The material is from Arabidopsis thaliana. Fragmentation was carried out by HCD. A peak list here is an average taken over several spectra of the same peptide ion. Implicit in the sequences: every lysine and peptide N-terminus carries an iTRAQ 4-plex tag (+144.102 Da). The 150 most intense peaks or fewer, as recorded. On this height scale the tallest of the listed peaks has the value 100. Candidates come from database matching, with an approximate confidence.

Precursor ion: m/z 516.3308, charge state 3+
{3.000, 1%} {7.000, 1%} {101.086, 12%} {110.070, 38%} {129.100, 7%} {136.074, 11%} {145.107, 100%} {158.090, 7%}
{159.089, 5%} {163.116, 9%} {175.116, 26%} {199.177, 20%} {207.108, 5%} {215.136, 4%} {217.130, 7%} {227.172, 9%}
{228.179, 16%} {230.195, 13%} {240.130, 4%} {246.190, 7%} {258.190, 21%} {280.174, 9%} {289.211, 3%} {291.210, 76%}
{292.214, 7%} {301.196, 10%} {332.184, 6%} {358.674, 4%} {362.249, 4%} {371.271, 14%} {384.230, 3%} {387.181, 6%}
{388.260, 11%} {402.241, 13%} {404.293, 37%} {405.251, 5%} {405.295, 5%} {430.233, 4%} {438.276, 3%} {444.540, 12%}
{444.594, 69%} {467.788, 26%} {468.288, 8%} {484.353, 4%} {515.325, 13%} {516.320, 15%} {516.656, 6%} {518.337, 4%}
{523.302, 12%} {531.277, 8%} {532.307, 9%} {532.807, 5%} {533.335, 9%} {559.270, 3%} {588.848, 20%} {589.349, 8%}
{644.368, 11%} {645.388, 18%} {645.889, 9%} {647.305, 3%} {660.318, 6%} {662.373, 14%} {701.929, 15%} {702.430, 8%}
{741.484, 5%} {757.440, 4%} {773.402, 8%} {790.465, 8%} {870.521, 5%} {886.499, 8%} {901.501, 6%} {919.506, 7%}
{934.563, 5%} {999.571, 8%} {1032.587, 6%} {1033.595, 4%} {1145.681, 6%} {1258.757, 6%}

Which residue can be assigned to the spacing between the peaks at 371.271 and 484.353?
gap=113.082; residue=leucine or isoleucine (L/I); residue mass=113.084

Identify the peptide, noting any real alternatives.
- LLIEKEELK, very high

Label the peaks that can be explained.
291.210 y1
404.293 y2
533.335 y3
662.373 y4
934.563 y5
467.788 y5^2
532.307 y6^2
588.848 y7^2
645.388 y8^2
258.190 b1
371.271 b2
484.353 b3
515.325 y3-H2O
644.368 y4-H2O
523.302 y6-H2O^2
230.195 a1
516.320 prec^3
531.277 int(EKE)
660.318 int(EKEE)
145.107 cleaved tag
292.214 y1+i
405.295 y2+i
468.288 y5^2+i
516.656 prec^3+i
532.807 y6^2+i
589.349 y7^2+i
645.889 y8^2+i

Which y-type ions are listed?
y1, y2, y3, y4, y5, y6, y7 and y8.